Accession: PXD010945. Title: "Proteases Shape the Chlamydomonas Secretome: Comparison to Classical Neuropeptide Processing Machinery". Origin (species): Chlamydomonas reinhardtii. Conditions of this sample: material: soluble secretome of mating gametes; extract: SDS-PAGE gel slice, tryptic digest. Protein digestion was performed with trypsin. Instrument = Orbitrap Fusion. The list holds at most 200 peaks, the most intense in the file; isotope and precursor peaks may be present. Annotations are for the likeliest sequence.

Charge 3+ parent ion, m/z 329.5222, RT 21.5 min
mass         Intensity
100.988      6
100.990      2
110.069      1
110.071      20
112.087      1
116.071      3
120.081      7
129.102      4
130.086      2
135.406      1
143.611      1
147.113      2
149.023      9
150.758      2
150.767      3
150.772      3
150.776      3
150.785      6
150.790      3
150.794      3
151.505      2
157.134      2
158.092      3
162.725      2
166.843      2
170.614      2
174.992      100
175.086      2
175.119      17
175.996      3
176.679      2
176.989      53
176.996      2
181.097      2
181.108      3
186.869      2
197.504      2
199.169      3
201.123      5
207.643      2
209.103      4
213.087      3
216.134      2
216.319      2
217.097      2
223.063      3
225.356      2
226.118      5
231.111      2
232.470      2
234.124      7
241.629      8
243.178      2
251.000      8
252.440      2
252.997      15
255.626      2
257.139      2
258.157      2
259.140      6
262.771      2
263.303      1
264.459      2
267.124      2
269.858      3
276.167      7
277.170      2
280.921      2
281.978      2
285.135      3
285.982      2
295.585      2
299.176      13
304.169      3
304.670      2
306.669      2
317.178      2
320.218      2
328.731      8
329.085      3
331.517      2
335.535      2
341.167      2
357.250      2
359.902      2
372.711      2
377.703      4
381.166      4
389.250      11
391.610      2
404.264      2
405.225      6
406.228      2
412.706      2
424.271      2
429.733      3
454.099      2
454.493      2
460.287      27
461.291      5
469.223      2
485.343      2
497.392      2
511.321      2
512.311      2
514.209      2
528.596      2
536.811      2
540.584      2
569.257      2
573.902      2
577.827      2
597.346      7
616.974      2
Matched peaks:
ion	m/z
y1	175.119
y2	276.167
y3	389.250
y4	460.287
y5	597.346
y5²⁺	299.176
y6²⁺	372.711
y7²⁺	429.733
y1-NH3	158.092
y2-H2O	258.157
y2-NH3	259.140
b2-NH3	226.118
b4-NH3²⁺	255.626
immonium H	110.071
immonium R-NH3	112.087
immonium F	120.081
y2+i	277.170
y4+i	461.291
Top candidate: KNFHALTR - 99%
Formula: C44H71N15O11
Precursor mass error: -1.0 ppm
Share of listed intensity explained: 25%
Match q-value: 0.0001